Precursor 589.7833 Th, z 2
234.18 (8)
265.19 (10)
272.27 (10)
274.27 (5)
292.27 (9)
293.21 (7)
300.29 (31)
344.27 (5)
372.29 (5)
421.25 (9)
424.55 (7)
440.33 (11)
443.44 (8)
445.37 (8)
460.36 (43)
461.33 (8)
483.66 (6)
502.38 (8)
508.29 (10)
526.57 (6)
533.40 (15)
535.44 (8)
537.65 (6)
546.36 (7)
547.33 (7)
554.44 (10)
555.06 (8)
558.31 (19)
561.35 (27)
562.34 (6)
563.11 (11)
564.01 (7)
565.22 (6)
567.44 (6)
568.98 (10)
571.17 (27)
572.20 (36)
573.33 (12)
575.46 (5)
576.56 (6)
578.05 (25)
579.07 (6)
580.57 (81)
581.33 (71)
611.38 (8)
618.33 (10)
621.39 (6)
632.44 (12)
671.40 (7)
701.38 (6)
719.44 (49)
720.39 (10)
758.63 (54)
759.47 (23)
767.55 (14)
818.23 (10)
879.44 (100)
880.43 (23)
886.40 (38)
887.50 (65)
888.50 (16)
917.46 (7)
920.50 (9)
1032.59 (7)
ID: LWC[+57.0215]SATGEVR
Certainty: almost certain
Runners-up: none
Mods: carbamidomethylation on C3
Molecular formula: C50H79N15O16S
Theoretical neutral mass: 1177.5550 Da
Cleavages seen: 7 of 9
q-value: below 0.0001
Neutral mass: 1177.552 Da
Assigned peaks:
mz,ion
879.44,y8
580.57,prec-H2O²⁺
887.50,b8-H2O
719.44,y7
460.36,y4
300.29,b2
561.35,y5
880.43,y8 iso1
888.50,b8-H2O iso1
533.40,y9²⁺
632.44,y6
440.33,y8²⁺
272.27,a2
618.33,b5
720.39,y7 iso1
461.33,y4 iso1
547.33,b4
562.34,y5 iso1
274.27,y2

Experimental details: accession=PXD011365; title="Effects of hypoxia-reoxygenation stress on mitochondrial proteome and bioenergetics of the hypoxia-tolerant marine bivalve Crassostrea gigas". organism=Magallana gigas. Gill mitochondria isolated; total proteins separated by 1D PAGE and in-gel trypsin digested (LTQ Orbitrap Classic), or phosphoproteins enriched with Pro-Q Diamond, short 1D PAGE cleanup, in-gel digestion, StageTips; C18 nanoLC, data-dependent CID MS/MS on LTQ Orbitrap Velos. Recorded for this sample: material: gill mitochondria; extract: phosphoprotein-enriched mitochondrial proteins. Proteins were proteolysed with trypsin. Low-resolution MS/MS; allow 0.5 m/z on fragment masses.